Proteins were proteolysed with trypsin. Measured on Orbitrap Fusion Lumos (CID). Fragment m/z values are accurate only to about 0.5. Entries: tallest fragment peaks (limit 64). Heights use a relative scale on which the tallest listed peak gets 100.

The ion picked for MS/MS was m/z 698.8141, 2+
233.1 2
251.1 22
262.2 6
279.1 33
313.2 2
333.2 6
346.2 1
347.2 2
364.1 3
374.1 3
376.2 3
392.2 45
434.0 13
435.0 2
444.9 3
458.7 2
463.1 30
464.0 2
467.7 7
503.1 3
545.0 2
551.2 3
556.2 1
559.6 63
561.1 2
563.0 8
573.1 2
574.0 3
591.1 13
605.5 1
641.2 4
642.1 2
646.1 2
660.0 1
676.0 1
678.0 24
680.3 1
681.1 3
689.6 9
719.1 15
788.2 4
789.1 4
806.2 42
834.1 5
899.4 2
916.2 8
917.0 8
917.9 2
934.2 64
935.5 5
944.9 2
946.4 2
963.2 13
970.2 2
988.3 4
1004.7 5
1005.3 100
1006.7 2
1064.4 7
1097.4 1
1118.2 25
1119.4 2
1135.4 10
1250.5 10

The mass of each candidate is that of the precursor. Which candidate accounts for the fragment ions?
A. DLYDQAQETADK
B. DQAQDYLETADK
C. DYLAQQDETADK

C
Number of matched b and y ions: 14 for A, 11 for B and 23 for C.

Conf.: 99%
Peak labels: [(1005.3, "y9"), (934.2, "y8"), (559.6, "y10^2"), (392.2, "b3"), (806.2, "y7"), (279.1, "b2"), (463.1, "b4"), (1118.2, "y10 or b10-NH3"), (678.0, "y6"), (251.1, "a2"), (719.1, "b6"), (591.1, "b5"), (434.0, "y4"), (963.2, "b8"), (1250.5, "b11"), (1135.4, "b10"), (689.6, "p-H2O^2"), (916.2, "y8-H2O"), (563.0, "y5"), (467.7, "y8^2"), (1064.4, "b9"), (333.2, "y3"), (262.2, "y2"), (834.1, "b7"), (988.3, "y9-NH3"), (789.1, "y7-NH3"), (788.2, "y7-H2O"), (641.2, "y11^2"), (503.1, "y9^2"), (444.9, "b4-H2O"), (364.1, "a3"), (574.0, "b5-NH3"), (374.1, "b3-H2O"), (458.7, "y8-H2O^2"), (464.0, "b4 isotope")]